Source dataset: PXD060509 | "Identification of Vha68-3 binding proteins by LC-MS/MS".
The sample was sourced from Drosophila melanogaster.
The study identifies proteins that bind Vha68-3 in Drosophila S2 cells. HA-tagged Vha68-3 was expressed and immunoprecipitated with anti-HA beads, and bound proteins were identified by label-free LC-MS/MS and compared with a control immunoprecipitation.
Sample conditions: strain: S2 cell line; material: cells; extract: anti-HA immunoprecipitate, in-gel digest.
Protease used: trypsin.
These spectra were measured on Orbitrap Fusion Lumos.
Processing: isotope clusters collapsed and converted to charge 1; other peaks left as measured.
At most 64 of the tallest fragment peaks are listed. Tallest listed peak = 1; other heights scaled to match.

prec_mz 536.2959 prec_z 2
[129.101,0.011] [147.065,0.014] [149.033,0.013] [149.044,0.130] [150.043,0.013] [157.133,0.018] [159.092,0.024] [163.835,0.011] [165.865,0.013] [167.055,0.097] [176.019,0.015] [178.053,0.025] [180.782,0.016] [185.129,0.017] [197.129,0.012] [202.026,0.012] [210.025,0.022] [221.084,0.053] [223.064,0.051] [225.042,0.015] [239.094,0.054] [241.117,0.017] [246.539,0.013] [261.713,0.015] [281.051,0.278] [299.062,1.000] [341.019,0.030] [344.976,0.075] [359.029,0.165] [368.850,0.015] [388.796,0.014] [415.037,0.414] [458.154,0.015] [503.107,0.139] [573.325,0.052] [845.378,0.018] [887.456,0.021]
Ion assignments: 573.33 y5 | 887.46 y7 +WQ | 185.13 b2 +AI | 129.10 y1-18 | 157.13 a2 | 159.09 imm(W)
Best candidate: AIWQPEVTK
Probability: 90%
Runners-up: none
PTMs: none
Monoisotopic mass: 1070.5760 Da
Share of listed intensity explained: 5%
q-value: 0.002
Protein: Methionine--tRNA ligase, cytoplasmic (MetRS, A1ZBE9)
Position in protein: 850-858
Species: Drosophila melanogaster
Measured neutral mass: 1070.577 Da